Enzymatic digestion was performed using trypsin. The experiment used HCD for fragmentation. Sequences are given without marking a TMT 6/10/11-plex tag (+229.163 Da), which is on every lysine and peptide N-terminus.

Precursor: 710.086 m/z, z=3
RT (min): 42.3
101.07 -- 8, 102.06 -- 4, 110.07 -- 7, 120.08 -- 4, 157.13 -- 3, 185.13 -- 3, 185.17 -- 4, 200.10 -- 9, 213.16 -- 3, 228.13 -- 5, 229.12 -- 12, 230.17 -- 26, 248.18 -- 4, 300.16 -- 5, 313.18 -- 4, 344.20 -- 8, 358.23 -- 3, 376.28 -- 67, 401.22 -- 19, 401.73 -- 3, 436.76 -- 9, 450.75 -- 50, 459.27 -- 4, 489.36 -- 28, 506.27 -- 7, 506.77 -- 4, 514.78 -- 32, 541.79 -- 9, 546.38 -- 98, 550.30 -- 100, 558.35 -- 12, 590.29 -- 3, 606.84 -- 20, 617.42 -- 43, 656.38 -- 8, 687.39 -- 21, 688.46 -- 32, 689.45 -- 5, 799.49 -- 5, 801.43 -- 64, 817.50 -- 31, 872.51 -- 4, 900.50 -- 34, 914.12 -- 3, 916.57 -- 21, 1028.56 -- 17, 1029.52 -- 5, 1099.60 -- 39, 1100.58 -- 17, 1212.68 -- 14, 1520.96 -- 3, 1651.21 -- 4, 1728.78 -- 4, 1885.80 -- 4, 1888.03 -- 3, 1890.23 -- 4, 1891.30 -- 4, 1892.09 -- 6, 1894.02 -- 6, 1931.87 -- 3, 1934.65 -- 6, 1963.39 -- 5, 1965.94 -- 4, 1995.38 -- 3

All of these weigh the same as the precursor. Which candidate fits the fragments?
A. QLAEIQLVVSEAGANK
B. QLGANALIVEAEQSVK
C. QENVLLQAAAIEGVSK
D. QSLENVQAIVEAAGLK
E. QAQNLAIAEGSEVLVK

Choice D (QSLENVQAIVEAAGLK). Looking at matched b and y ions, we get 2 for A, 2 for B, 2 for C, 15 for D and 2 for E.

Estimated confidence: 0.99
Fragment annotation:
546.38: y3
376.28: y1
801.43: b5
617.42: y4
1099.60: b8
900.50: b6
688.46: y5
817.50: y6
489.36: y2
230.17: intact tag
687.39: b4
916.57: y7
1028.56: b7
1212.68: b9
558.35: b3
229.12: int VE
200.10: int QA
101.07: imm Q
300.16: int VEA
799.49: y6-H2O
228.13: int VQ
185.17: int IV-CO
102.06: imm E
213.16: int IV
157.13: int AI-CO
185.13: int AI
358.23: b1